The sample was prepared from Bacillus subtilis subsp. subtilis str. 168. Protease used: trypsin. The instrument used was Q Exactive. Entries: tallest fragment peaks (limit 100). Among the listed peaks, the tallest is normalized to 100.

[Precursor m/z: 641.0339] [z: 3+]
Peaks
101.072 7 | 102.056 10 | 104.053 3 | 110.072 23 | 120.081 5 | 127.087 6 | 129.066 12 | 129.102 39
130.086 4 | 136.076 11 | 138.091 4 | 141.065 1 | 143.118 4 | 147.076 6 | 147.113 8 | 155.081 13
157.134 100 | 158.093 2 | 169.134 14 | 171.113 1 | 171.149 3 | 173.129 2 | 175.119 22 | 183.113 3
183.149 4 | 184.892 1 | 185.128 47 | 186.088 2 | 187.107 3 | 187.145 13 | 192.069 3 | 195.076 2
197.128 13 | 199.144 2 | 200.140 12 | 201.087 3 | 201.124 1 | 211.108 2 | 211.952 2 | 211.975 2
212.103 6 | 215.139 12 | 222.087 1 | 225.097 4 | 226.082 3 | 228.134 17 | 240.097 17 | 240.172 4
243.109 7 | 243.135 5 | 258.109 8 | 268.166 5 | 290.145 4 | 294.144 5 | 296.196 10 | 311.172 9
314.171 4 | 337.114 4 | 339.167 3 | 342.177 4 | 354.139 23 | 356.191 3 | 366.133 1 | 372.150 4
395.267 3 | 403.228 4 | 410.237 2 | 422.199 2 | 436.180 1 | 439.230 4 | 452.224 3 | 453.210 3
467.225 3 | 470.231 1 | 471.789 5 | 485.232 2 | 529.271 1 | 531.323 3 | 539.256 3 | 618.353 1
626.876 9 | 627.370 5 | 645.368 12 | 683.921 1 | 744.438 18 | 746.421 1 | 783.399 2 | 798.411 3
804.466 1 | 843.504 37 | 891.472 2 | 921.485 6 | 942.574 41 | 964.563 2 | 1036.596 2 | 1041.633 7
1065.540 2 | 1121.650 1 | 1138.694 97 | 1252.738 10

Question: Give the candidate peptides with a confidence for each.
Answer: ALEQNLNPVVVVNKIDR
Conf.: very strong

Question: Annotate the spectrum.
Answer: y1 = 175.119 | y2 = 290.145 | y3 = 403.228 | y4 = 531.323 | y5 = 645.368 | y6 = 744.438 | y7 = 843.504 | y8 = 942.574 | y8 2+ = 471.789 | y9 = 1041.633 | y10 = 1138.694 | y11 = 1252.738 | y11 2+ = 626.876 | y14 2+ = 804.466 | b2 = 185.128 | b3 = 314.171 | b7 = 783.399 | y1-NH3 = 158.093 | y11-NH3 2+ = 618.353 | a2 = 157.134 | int PV-CO = 169.134 | int VV-CO = 171.149 | int PV = 197.128 | int VV = 199.144 | int NL-CO = 200.140 | int NP = 212.103 | int LE-CO = 215.139 | int NL = 228.134 | int EQ-H2O = 240.097 | int QN = 243.109 | int LE = 243.135 | int EQ = 258.109 | int PVV = 296.196 | int NPV = 311.172 | int NLN = 342.177 | int EQN-H2O = 354.139 | int QNL = 356.191 | int EQN = 372.150 | int PVVV = 395.267 | int NPVV = 410.237 | int NLNP = 439.230 | int LEQN = 485.232 | Imm-Q = 101.072 | Imm-E = 102.056

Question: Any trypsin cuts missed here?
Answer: Missed cleavage count: 1; located after K14.

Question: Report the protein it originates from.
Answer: Large ribosomal subunit assembly factor BipA (bipA, O07631), residues 118 to 134.